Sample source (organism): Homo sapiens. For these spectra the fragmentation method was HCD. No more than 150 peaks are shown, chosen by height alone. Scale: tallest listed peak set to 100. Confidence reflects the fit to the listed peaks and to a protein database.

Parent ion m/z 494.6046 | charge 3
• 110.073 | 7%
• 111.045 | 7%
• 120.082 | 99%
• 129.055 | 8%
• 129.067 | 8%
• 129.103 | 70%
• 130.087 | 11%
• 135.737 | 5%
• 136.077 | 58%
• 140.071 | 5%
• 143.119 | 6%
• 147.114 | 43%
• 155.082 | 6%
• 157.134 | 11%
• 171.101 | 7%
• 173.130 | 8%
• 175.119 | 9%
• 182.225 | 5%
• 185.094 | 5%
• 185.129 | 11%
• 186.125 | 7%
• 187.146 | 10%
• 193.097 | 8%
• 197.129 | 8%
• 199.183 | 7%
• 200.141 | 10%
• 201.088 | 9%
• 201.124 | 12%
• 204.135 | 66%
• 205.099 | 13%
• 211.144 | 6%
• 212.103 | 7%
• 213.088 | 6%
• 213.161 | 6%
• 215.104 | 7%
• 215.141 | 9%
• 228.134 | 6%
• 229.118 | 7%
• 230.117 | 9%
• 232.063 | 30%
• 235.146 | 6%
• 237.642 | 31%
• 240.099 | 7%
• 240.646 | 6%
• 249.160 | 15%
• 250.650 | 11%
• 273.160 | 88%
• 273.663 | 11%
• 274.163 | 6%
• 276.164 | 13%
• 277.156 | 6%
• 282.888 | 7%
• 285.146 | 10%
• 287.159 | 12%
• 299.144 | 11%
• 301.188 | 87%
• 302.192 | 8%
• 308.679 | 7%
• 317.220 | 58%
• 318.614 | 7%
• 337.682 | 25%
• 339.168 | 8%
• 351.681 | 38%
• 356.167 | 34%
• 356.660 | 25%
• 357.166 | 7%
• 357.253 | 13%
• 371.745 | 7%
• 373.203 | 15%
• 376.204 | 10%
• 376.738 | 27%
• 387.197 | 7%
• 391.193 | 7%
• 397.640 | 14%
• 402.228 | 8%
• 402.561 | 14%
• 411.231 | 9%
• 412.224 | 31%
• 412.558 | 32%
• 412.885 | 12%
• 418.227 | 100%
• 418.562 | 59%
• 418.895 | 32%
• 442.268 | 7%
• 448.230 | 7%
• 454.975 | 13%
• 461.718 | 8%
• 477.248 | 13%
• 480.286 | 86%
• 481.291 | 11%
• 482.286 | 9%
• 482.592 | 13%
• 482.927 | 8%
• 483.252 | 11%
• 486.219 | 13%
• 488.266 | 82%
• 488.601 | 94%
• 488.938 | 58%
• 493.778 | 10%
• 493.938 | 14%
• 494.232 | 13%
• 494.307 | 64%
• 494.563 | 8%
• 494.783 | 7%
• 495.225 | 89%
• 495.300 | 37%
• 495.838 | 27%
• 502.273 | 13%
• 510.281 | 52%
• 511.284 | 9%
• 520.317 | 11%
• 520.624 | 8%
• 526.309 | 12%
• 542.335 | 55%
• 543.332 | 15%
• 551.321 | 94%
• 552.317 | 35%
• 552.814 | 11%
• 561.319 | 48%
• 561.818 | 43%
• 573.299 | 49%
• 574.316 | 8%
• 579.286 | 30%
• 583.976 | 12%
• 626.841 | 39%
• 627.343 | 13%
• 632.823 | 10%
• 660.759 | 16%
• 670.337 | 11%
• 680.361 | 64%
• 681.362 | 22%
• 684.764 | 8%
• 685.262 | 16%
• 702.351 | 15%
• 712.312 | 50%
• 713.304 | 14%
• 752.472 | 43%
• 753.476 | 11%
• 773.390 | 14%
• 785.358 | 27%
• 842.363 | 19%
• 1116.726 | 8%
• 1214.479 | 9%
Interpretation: TKMKEIAEAYLGK
Confidence in the match: 90%
Modifications: none; Elemental formula: C66H112N16O20S; Precursor error: -2.7 ppm; Explained intensity: 39%; Bonds covered: 9 of 12; Species: Homo sapiens
Interpreted peaks: 129.10 y1-H2O, 130.09 y1-NH3, 136.08 Imm-Y, 147.11 y1, 186.13 y2-H2O, 204.14 y2, 240.65 y4(2+), 276.16 y5(2+), 317.22 y3, 376.20 y7(2+), 418.23 y11(3+), 418.56 y11(3+) isotope, 418.90 y11(3+) 2nd isotope, 442.27 int. KEIA, 480.29 y4, 481.29 y4 isotope, 488.27 y9-H2O(2+), 488.60 precursor-H2O(3+), 488.94 precursor-H2O(3+) isotope, 502.27 int. MKEI, 551.32 y5, 552.32 y10-H2O(2+), 552.81 y10-H2O(2+) isotope, 561.32 y10(2+), 561.82 y10(2+) isotope, 626.84 y11(2+), 627.34 y11(2+) isotope, 680.36 y6, 681.36 y6 isotope